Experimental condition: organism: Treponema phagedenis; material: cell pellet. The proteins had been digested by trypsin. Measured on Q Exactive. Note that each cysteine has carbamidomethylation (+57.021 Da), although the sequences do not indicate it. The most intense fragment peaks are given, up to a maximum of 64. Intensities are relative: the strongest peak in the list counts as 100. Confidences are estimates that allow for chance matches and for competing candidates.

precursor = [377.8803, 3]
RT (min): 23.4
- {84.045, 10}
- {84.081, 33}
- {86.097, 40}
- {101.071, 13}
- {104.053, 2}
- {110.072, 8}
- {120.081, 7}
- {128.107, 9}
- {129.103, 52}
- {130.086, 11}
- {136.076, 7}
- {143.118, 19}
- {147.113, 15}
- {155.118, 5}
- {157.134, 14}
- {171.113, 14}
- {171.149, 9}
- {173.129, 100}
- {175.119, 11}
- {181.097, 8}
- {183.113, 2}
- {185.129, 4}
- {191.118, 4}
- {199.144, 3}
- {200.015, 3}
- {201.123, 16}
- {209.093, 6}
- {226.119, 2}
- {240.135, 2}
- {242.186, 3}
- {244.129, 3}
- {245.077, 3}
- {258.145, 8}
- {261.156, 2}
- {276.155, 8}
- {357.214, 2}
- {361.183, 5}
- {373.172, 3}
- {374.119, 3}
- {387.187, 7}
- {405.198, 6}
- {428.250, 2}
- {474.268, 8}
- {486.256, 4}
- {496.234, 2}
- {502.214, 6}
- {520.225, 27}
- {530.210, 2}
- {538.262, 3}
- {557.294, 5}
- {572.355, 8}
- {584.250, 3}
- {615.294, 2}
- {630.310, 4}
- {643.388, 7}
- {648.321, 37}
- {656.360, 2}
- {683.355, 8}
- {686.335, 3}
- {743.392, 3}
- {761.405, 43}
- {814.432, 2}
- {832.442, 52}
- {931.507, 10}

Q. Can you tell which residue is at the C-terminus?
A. Residue: lysine (K).

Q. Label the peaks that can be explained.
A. imm. E-H2O at 84.045 | imm. K-NH3 at 84.081 | imm. L/I at 86.097 | y1-H2O at 129.103 | y1-NH3 at 130.086 | int VA-CO at 143.118 | y1 at 147.113 | int AL-CO at 157.134 | int VA at 171.113 | int VV-CO at 171.149 | a2 at 173.129 | b2-H2O at 183.113 | int AL at 185.129 | int VV at 199.144 | b2 at 201.123 | int LK at 242.186 | int KD at 244.129 | int DE at 245.077 | y2-H2O at 258.145 | y2 at 276.155 | int LKD at 357.214 | int KDE at 373.172 | int DEE at 374.119 | y3-H2O at 387.187 | y3 at 405.198 | int ALKD at 428.250 | int LKDE at 486.256 | y4-H2O at 502.214 | y4 at 520.225 | y5-H2O at 630.310 | y5 at 648.321 | y6-H2O at 743.392 | y6 at 761.405 | y7-H2O at 814.432 | y7 at 832.442 | y8 at 931.507

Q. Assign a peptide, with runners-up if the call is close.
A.
* TVVALKDEEK (near certain)

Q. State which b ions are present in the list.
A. b2.

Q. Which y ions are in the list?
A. y1, y2, y3, y4, y5, y6, y7 and y8.

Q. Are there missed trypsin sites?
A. 1, after K6.